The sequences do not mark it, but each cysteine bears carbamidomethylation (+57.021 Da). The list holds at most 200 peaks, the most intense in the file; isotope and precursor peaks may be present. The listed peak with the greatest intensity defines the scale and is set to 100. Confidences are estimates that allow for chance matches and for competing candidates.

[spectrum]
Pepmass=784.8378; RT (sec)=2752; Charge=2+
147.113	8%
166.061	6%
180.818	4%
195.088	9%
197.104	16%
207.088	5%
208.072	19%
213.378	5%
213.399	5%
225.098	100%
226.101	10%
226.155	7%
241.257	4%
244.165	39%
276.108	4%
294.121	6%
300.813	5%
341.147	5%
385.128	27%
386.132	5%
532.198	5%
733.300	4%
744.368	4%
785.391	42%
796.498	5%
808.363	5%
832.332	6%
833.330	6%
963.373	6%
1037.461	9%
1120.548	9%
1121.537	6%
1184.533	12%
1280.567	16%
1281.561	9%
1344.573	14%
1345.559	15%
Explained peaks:
- 147.11: y1
- 244.17: y2
- 808.36: y7
- 1037.46: y9
- 1184.53: y10
- 1344.57: y11
- 225.10: b2
- 385.13: b3
- 532.20: b4
- 832.33: b7
- 963.37: b8
- 226.16: y2-H2O
- 744.37: y7-CH4SO
- 1120.55: y10-CH4SO
- 1280.57: y11-CH4SO
- 207.09: b2-H2O
- 197.10: a2
- 226.10: b2 M+1
- 386.13: b3 M+1
- 833.33: b7 M+1
- 1281.56: y11-CH4SO M+1
Match: SHCFTQAMM[Oxidation]SQPK
Conf.: high, 90%
Next best: SHCFTQAM[Oxidation]MSQPK [very low, 10%]
PTMs: oxidation on M9; Theoretical neutral mass: 1567.6582 Da; Explained intensity: 69%; Bonds covered: 8 of 12; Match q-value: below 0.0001; Protein: Phosphatidylethanolamine N-methyltransferase (Pemt, Q08388); Species: Rattus norvegicus; Observed mass: 1567.661 Da

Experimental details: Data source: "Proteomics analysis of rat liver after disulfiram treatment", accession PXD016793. The sample derives from Rattus norvegicus. Conditions of this sample: strain: Sprague-Dawley; material: liver; treatment: disulfiram; dose: 100 mg/kg body weight; medium: standard diet; time: 12 weeks. For digestion, trypsin was used. Spectra were recorded on Q Exactive using HCD fragmentation.